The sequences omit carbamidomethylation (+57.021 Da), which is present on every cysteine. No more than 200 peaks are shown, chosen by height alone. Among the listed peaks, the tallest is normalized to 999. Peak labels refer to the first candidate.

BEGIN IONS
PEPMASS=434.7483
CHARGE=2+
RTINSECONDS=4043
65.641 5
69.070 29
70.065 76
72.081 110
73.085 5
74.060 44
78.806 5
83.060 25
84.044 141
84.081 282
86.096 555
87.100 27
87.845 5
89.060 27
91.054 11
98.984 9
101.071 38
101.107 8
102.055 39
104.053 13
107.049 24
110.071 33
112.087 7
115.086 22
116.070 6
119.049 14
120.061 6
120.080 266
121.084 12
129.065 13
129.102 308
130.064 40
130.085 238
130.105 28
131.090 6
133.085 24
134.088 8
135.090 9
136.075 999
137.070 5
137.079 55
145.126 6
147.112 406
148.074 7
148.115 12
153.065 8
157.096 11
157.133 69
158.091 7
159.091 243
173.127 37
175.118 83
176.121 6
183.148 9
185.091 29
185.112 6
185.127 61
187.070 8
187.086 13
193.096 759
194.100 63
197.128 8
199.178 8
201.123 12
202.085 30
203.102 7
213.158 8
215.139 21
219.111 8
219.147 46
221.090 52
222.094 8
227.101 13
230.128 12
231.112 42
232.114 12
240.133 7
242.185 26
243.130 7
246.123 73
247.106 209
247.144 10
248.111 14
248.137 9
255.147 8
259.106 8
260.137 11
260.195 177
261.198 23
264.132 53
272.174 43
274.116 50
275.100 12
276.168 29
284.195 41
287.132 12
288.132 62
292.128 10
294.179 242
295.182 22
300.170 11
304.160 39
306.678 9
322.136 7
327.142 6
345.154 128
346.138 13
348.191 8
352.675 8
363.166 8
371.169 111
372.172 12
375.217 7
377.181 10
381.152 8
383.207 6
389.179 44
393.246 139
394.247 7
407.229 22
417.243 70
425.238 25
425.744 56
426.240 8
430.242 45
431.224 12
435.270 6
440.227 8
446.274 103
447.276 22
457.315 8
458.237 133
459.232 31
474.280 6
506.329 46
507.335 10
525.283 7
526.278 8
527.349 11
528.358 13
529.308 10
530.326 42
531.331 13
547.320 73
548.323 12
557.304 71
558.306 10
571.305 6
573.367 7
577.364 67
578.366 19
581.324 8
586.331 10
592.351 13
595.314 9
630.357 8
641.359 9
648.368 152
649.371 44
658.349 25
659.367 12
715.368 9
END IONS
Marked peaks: 147.112 is y1 +K | 294.179 is y2 +F | 393.246 is y3 +V | 506.329 is y4 +I | 577.364 is y5 +A | 292.128 is b2 +QY | 363.166 is b3 +A | 129.102 is y1-H2O | 130.085 is y1-NH3 | 276.168 is y2-H2O | 274.116 is b2-H2O | 275.100 is b2-NH3 | 345.154 is b3-H2O | 346.138 is b3-NH3 | 458.237 is b4-H2O | 557.304 is b5-H2O | 101.071 is a1 | 264.132 is a2 | 425.744 is p-H2O++ | 157.133 is int(AI-CO) | 185.127 is int(AI) | 213.158 is int(IV) | 219.147 is int(VF-CO) | 247.144 is int(VF) | 284.195 is int(AIV) | 348.191 is int(YAI) | 72.081 is immonium V | 84.044 is immonium Q-NH3 | 84.081 is immonium K-NH3 | 86.096 is immonium L/I | 101.107 is immonium K | 120.080 is immonium F | 136.075 is immonium Y | 73.085 is immonium V isotope | 87.100 is immonium L/I isotope | 121.084 is immonium F isotope | 130.105 is y1-H2O isotope | 131.090 is y1-NH3 isotope | 137.079 is immonium Y isotope | 148.115 is y1 isotope | 295.182 is y2 isotope | 394.247 is y3 isotope | 507.335 is y4 isotope | 558.306 is b5-H2O isotope | 578.366 is y5 isotope
Match: QYAIVFK - 99%
PTMs: none | Chemical formula: C43H65N9O10 | Calculated monoisotopic mass: 867.4854 Da | Mass error: -3.9 ppm | Intensity explained: 56% | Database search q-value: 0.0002 | Stretches of unproven order: Q1-Y2

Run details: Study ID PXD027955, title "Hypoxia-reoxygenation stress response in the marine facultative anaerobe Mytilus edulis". Taxon: Mytilus edulis. Sample details: material: digestive gland mitochondria; extract: phosphoprotein enrichment; treatment: normoxic control. The proteins underwent trypsin digestion. Acquired on Q Exactive.